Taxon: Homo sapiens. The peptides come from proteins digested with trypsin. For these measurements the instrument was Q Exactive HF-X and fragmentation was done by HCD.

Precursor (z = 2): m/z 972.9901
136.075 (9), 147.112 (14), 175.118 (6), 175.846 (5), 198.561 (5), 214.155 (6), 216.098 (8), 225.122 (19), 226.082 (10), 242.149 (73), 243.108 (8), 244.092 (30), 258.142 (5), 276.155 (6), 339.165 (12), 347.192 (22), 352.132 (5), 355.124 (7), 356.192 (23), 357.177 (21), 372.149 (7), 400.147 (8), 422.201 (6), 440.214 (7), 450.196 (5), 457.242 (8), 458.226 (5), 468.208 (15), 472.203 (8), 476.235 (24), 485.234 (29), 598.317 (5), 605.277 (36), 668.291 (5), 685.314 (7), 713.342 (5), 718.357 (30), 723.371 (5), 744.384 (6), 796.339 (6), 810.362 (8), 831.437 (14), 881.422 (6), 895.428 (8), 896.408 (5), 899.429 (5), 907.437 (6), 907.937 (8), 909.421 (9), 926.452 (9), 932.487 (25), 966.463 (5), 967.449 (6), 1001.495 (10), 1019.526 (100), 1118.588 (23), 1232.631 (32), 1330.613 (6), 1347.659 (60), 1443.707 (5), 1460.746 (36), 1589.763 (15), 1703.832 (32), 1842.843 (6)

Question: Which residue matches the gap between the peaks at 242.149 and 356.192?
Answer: The difference is 114.043, which corresponds to asparagine (N), residue mass 114.043.

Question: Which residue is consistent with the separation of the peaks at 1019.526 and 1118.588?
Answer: The gap amounts to 99.062; the matching residue is valine (V) at residue mass 99.068.

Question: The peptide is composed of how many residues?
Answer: It has 17 residues.

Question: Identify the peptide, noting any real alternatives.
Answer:
  LQNELDNVSTLLEEAEK (99%)

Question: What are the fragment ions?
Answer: 147.11: y1; 214.16: a2; 216.10: internal NE-28; 225.12: b2-17; 226.08: internal NE-18; 242.15: b2; 243.11: internal QN; 244.09: internal NE; 258.14: y2-18; 276.16: y2; 339.17: b3-17; 347.19: y3; 356.19: b3; 357.18: internal NEL; 372.15: internal QNE; 457.24: a4; 458.23: y4-18; 468.21: b4-17; 472.20: internal NELD; 476.24: y4; 485.23: b4; 598.32: b5; 605.28: y5; 713.34: b6; 718.36: y6; 810.36: b7-17; 831.44: y7; 907.44: y16-18^2; 907.94: y16-17^2; 909.42: b8-17; 926.45: b8; 932.49: y8; 1019.53: y9; 1118.59: y10; 1232.63: y11; 1347.66: y12; 1443.71: y13-17; 1460.75: y13; 1589.76: y14; 1703.83: y15

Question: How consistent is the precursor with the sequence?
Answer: The theoretical value, m/z 972.9917, yields a relative error of -1.6 ppm.

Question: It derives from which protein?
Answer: Myosin-10 (MYH10, P35580), residues 1285 to 1301.

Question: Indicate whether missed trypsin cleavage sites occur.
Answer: Zero.

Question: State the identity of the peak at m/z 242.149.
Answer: m/z 242.149, ion b2, the first 2 residues (LQ), charge 1+.